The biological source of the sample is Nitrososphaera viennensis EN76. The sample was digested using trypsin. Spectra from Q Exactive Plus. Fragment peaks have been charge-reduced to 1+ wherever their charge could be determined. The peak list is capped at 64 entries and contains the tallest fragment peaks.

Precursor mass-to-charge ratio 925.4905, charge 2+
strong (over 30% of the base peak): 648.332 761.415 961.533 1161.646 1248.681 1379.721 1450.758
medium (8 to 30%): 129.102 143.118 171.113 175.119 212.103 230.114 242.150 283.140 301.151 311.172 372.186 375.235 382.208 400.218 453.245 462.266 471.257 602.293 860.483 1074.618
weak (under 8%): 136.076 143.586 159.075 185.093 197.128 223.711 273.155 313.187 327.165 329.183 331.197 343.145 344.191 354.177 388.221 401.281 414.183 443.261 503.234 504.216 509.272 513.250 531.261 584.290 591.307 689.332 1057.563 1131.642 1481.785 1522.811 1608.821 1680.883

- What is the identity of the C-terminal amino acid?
  The residue is arginine (R).

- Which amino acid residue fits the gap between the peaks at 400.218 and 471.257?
  The difference is 71.039, which corresponds to alanine (A), residue mass 71.037.

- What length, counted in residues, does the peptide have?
  A total of 19 residues.

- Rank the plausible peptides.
  1. AVASAAMSSLTVLGESSIR [0.99]

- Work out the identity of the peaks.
    175.119 y1 +R
  375.235 y3 +SI
  462.266 y4 +S
  591.307 y5 +E
  648.332 y6 +G
  761.415 y7 +L
  860.483 y8 +V
  961.533 y9 +T
  1074.618 y10 +L
  1161.646 y11 +S
  1248.681 y12 +S
  1379.721 y13 +M
  1450.758 y14 +A
  1608.821 y16 +SA
  171.113 b2 +AV
  242.150 b3 +A
  329.183 b4 +S
  400.218 b5 +A
  471.257 b6 +A
  602.293 b7 +M
  689.332 b8 +S
  311.172 b4-H2O
  382.208 b5-H2O
  453.245 b6-H2O
  584.290 b7-H2O
  143.118 a2
  443.261 a6
  159.075 internal AS
  212.103 internal ASA-H2O
  230.114 internal ASA
  301.151 internal ASAA

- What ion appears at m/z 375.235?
  m/z 375.235 is assigned as y3, that is, the last 3 residues (SIR), charge 1+.

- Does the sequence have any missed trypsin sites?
  No, none.